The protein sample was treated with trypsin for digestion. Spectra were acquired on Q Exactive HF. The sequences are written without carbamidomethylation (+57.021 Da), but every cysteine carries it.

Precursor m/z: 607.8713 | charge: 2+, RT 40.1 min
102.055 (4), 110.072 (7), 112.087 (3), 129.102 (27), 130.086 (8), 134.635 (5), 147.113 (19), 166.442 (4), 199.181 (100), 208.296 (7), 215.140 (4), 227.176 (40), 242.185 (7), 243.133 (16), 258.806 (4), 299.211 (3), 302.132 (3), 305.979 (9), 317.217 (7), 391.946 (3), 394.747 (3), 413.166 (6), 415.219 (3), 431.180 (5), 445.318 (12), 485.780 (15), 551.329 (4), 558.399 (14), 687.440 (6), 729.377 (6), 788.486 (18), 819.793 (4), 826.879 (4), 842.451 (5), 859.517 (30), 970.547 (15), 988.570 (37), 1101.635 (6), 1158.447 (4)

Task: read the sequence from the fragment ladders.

A precursor at m/z 607.8713 with charge 2+ means a neutral mass of 1213.728 Da.

Take water plus a proton (19.018) as the start and read the y series from the C-terminus:
y1 147.113: +128.095 = K
y3 317.217: +170.104 = a gap that could be A + V, or G + L/I
y4 445.318: +128.101 = K
y5 558.399: +113.081 = L/I
y6 687.440: +129.041 = E
y7 788.486: +101.046 = T
y8 859.517: +71.031 = A
y9 988.570: +129.053 = E
y10 1101.635: +113.065 = L/I
Spacing between the final y ion and MH+: 113.10 = L/I

Putting the steps together: LLEATELK[gap 170.104]K. This is not a full sequence. Leu and Ile weigh the same, so both are written L.

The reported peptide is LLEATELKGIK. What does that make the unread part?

GI weighs 170.106, for the gap of 170.104.
Whole peptide: calculated 1213.728 Da, measured 1213.728.

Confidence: 0.99
Peak assignments: 199.181 = a2 | 227.176 = b2 | 988.570 = y9 | 859.517 = y8 | 129.102 = y1-H2O | 147.113 = y1 | 788.486 = y7 | 243.133 = internal LE | 485.780 = y9-H2O^2 | 970.547 = y9-H2O | 558.399 = y5 | 445.318 = y4 | 130.086 = y1-NH3 | 242.185 = y2-H2O | 317.217 = y3 | 687.440 = y6 | 1101.635 = y10 | 431.180 = internal EATE | 551.329 = y10^2 | 102.055 = Imm-E | 215.140 = internal LE-CO | 394.747 = y7^2 | 415.219 = internal LEAT | 302.132 = internal EAT